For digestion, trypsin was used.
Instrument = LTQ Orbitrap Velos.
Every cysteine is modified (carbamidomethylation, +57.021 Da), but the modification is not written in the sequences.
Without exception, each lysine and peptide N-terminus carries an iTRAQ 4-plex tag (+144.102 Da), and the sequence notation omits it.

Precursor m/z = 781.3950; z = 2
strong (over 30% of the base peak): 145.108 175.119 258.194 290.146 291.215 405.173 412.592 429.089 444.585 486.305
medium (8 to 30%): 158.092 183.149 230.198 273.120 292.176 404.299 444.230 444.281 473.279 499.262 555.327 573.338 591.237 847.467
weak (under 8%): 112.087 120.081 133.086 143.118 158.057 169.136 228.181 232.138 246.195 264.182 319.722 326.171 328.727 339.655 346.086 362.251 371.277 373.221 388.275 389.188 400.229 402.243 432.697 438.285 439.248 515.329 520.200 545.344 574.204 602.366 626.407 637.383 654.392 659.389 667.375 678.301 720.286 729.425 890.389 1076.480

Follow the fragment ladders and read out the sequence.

In neutral form, the 2+ precursor at m/z 781.3950 has a mass of 1560.775 Da.

y series, read from the C-terminus, starting from water plus a proton (19.018):
y1 175.119: +156.101 = R
y2 290.146: +115.027 = D
y3 405.173: +115.027 = D
y4 520.200: +115.027 = D
y5 591.237: +71.037 = A
y6 720.286: +129.049 = E
y8 890.389: +170.103 = maybe A + V, or G + L/I; order not shown
y ion 1076.480: +186.091 = maybe W, or S + V; order not shown
Remaining mass between the last y ion and MH+: 485.30 = an open gap

The b series goes from the N-terminus, and its starting value is a proton (1.007):
b1 258.194: +257.187 = L/I with the terminal +144.10
b2 371.277: +113.083 = L/I
b3 486.305: +115.028 = D
b4 573.338: +87.033 = S
b ion 729.425: +156.087 = maybe R, or G + V; order not shown

The complement of y 890.389 lies 99.06 from b 573.338: V
The complement of y 890.389 lies 57.02 from b 729.425: G
The complement of y 720.286 lies 113.08 from b 729.425: L/I

Peptide matched to the spectrum: ILDSVGIEADDDR, computed mass 1560.775 Da. Caveat: nothing in these steps tells L from I.

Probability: 0.99
Fragment assignments:
mz,ion
145.108,whole tag
290.146,y2
175.119,y1
486.305,b3
405.173,y3
258.194,b1
230.198,a1
555.327,b4-H2O
591.237,y5
273.120,y2-NH3
158.092,y1-NH3
573.338,b4
890.389,y8
729.425,b6
520.200,y4
1076.480,y10
654.392,b5-H2O
371.277,b2
545.344,a4
720.286,y6
346.086,internal-DDD
112.087,imm(R-NH3)